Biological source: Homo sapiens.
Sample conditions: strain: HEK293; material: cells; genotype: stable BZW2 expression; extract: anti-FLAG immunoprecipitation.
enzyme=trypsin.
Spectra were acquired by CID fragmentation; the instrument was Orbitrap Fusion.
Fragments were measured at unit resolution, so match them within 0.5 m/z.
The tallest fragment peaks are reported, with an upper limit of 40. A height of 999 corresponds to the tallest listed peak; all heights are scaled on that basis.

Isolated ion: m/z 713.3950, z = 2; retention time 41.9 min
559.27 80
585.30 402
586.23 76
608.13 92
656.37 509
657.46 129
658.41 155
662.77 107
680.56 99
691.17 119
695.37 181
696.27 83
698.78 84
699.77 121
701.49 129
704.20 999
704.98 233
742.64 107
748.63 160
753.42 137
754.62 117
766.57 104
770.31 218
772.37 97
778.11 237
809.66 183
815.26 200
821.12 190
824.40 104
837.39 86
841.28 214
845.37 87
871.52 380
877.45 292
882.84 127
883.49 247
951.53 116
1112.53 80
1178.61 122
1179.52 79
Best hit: LAETQNIAPSFVK(+8.01) (probable, 90%)
Modified residues: a heavy SILAC label on K13 | Precursor error: -0.0 ppm | Matched intensity: 43% | Protein match: ATP-dependent zinc metalloprotease YME1L1 (YME1L1, Q96TA2) | Location: 225-237 | Observed mass: 1424.775 Da
Fragment assignments: y5+ = 585.30 | y6+ = 656.37 | y8+ = 883.49 | y10+ = 1112.53 | b7+ = 770.31 | b8+ = 841.28 | b7-NH3+ = 753.42 | b8-NH3+ = 824.40 | precursor-H2O++ = 704.20 | y5+ M+1 = 586.23 | y6+ M+1 = 657.46